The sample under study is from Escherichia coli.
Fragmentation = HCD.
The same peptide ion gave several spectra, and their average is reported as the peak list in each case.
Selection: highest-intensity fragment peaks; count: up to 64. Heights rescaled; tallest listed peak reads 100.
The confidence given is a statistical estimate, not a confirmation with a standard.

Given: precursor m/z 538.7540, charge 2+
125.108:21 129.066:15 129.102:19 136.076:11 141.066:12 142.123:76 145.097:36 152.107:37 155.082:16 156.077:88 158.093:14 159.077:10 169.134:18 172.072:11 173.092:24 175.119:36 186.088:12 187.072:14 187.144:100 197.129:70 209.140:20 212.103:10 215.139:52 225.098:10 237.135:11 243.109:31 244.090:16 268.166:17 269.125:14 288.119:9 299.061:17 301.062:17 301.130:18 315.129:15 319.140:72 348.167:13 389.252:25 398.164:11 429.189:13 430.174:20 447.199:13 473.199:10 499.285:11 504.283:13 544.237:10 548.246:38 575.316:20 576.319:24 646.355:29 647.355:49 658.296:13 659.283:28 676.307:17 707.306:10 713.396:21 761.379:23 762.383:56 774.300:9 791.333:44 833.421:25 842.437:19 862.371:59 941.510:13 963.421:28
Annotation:
mz,ion
156.077,y1 +H
319.140,y2 +Y
447.199,y3 +Q
548.246,y4 +T
676.307,y5 +Q
791.333,y6 +D
862.371,y7 +A
963.421,y8 +T
215.139,b2 +LT
301.130,y2-H2O
429.189,y3-H2O
430.174,y3-NH3
658.296,y5-H2O
659.283,y5-NH3
774.300,y6-NH3
197.129,b2-H2O
268.166,b3-H2O
187.144,a2
145.097,int(TA-CO)
155.082,int(TA-H2O)
159.077,int(AD-CO)
173.092,int(TA)
187.072,int(AD)
244.090,int(DQ)
288.119,int(TAD)
315.129,int(ADQ)
473.199,int(DQTQ)
136.076,immonium Y
Best hit: LTADQTQYH
Reliability: firm
Could also be: none found
Mods: none | Elemental formula: C46H69N13O17 | Monoisotopic mass: 1075.4934 Da | Share of listed intensity explained: 53% | Bond coverage: 8 of 8 | From protein: Phosphoenolpyruvate carboxykinase (ATP) (pckA, P22259) | Residues: 374-382 | Taxon: Escherichia coli | Order not shown by the fragments: none